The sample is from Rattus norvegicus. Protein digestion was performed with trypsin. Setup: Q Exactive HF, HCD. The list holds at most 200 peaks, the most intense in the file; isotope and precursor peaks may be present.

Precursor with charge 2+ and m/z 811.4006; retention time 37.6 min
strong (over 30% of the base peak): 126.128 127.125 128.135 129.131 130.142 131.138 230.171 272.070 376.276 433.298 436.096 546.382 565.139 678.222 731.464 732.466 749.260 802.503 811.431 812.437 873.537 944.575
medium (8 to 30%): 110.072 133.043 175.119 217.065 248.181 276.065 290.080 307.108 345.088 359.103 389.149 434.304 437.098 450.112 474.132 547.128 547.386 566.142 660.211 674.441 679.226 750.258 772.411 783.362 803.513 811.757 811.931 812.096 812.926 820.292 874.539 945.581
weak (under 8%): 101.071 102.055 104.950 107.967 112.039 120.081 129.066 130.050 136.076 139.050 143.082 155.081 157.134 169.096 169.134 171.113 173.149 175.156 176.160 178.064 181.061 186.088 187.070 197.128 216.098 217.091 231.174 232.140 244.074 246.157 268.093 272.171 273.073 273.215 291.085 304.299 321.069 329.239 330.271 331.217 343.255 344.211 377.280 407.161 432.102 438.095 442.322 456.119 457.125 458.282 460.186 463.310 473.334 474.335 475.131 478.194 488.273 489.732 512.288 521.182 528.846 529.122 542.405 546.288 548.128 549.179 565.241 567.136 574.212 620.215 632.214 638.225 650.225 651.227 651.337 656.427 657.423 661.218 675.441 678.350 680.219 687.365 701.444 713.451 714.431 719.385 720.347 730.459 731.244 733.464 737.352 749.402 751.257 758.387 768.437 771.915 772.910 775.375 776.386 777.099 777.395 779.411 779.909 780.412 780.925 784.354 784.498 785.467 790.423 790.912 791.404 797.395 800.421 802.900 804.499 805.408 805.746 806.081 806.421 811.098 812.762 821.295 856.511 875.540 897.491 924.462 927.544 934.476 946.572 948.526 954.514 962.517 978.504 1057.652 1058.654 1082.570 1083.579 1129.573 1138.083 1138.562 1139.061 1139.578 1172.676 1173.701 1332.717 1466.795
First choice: (ac)-SC(cam)C(cam)DLAAAGQLGK(tmt) - 0.99
PTMs: acetylation on the N-terminus, carbamidomethylation on C2, carbamidomethylation on C3 and a TMT 6/10/11-plex tag on K13
Calculated mass: 1620.7803 Da
Error: +3.9 ppm
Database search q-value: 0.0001
Protein's organism: Rattus norvegicus
Measured neutral mass: 1620.787 Da
Fragment annotation: imm Q 101.07, a1 102.06, reporter 126.13, reporter 127.13, reporter 128.14, internal AG 129.07, reporter 129.13, reporter 130.14, reporter 131.14, imm C(cam) 133.04, internal AA 143.08, internal LG 171.11, internal GQ 186.09, whole tag 230.17, whole tag M+1 231.17, b2-H2O 272.07, b2-H2O M+1 273.07, internal C(cam)D 276.07, b2 290.08, b2 M+1 291.09, internal C(cam)C(cam) 321.07, y1 376.28, y1 M+1 377.28, internal C(cam)DL 389.15, b3-H2O 432.10, y2 433.30, y2 M+1 434.30, internal C(cam)C(cam)D 436.10, internal C(cam)C(cam)D M+1 437.10, b3 450.11, internal C(cam)DLA 460.19, y3 546.38, b4-H2O 547.13, y3 M+1 547.39, b4-H2O M+1 548.13, internal C(cam)C(cam)DL 549.18, b4 565.14, b4 M+1 566.14, a5 650.23, y4-H2O 656.43, b5-H2O 660.21, b5-H2O M+1 661.22, y4 674.44, y4 M+1 675.44, b5 678.22, b5 M+1 679.23, y5-NH3 714.43, b6-H2O 731.24, y5 731.46, y5 M+1 732.47, y5 M+2 733.46, b6 749.26, b6 M+1 750.26, b6 M+2 751.26, y6-NH3 785.47, y6 802.50, y6 M+1 803.51, b7 820.29, b7 M+1 821.30, y7-NH3 856.51, y7 873.54, y7 M+1 874.54, y7 M+2 875.54, y8-NH3 927.54, y8 944.58, y8 M+1 945.58, y9 1057.65, y9 M+1 1058.65, y10 1172.68, y11 1332.72